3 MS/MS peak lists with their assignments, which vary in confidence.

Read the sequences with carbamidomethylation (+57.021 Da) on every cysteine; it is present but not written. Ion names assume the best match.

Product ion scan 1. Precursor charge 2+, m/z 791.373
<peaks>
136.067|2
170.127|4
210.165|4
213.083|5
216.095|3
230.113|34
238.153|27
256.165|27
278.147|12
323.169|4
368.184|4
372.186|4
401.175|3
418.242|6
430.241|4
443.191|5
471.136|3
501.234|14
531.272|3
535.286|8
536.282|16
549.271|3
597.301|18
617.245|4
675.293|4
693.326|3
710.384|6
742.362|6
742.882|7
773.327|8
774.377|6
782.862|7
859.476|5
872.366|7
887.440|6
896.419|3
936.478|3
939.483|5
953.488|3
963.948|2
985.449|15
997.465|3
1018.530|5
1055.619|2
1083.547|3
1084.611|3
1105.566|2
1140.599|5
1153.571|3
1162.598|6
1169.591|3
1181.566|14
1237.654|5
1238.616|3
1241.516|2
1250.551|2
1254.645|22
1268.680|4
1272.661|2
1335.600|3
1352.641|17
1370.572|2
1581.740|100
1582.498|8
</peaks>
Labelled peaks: 230.113 = y2 | 401.175 = y4 | 597.301 = y6 | 710.384 = y7 | 216.095 = b2 | 872.366 = b7 | 985.449 = b8 | 1181.566 = b10 | 1238.616 = b11 | 1352.641 = b12 | 213.083 = y2-NH3 | 936.478 = y9-NH3 | 1083.547 = y10-NH3 | 1169.591 = y11-H3PO4 | 1250.551 = y11-NH3 | 1268.680 = y12-H3PO4 | 774.377 = b7-H3PO4 | 1140.599 = b11-H3PO4 | 1254.645 = b12-H3PO4 | 1335.600 = b12-NH3 | 1153.571 = a10 | 782.862 = parent-NH3²⁺ | 1581.740 = parent
Sequences that fit:
  SQVS(ph)FSRLPVGNPN, very likely, 90%
  SQVSFS(ph)RLPVGNPN, long shot, 5%
The fragments leave the site open.

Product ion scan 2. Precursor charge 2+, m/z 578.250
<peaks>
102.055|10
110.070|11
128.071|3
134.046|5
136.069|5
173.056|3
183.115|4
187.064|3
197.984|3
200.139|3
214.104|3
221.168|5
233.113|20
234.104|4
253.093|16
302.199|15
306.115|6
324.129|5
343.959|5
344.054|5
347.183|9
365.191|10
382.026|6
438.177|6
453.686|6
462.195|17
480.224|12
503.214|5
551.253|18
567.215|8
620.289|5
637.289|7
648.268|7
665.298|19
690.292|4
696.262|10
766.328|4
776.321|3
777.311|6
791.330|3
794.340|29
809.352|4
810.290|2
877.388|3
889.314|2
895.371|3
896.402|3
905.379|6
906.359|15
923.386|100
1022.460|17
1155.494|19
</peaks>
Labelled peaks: 134.046 = y1 | 233.113 = y2 | 696.262 = b6 | 809.352 = b7 | 923.386 = b8 | 1022.460 = b9 | 183.115 = b2-H3PO4 | 791.330 = b7-H2O | 905.379 = b8-H2O | 906.359 = b8-NH3 | 253.093 = a2 | 1155.494 = parent
Sequences that fit:
  IS(ph)SDVNLNVD, likely, 75%
  ISS(ph)DVNLNVD, long shot, 25%
The fragments leave the site open.

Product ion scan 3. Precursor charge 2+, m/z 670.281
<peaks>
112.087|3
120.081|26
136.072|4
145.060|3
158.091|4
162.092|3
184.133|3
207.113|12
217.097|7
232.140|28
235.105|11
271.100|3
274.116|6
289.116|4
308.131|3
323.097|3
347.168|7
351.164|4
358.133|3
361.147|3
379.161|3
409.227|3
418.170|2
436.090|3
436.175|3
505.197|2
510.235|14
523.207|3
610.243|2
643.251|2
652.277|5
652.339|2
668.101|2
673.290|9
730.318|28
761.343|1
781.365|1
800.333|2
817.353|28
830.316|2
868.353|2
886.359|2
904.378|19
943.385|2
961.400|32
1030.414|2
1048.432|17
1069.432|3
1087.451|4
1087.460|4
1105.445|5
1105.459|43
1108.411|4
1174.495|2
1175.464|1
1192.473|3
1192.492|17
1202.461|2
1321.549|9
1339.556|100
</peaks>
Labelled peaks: 232.140 = y2 | 347.168 = y3 | 510.235 = y4 | 673.290 = y5 | 730.318 = y6 | 817.353 = y7 | 904.378 = y8 | 961.400 = y9 | 1048.432 = y10 | 1105.459 = y11 | 1192.492 = y12 | 235.105 = b2 | 379.161 = b4 | 436.175 = b5 | 523.207 = b6 | 610.243 = b7 | 830.316 = b9 | 1108.411 = b11 | 158.091 = y1-NH3 | 800.333 = y7-NH3 | 886.359 = y8-H2O | 943.385 = y9-H2O | 1030.414 = y10-H2O | 1087.451 = y11-H2O | 1174.495 = y12-H2O | 1175.464 = y12-NH3 | 217.097 = b2-H2O | 274.116 = b3-H2O | 361.147 = b4-H2O | 418.170 = b5-H2O | 505.197 = b6-H2O | 207.113 = a2 | 351.164 = a4 | 1339.556 = parent | 145.060 = int SG | 289.116 = int SGSG | 112.087 = imm R-NH3 | 120.081 = imm F
Sequences that fit:
  FSGSGSSGYYDGR, near certain, 99%

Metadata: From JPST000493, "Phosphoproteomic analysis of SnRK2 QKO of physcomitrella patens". Phosphopeptide analysis by LC-MS/MS on a TripleTOF 5600; identification with Mascot and label-free quantification with Skyline. Recorded for this sample: organism: Physcomitrella patens. Digested with trypsin. Run on TripleTOF 5600.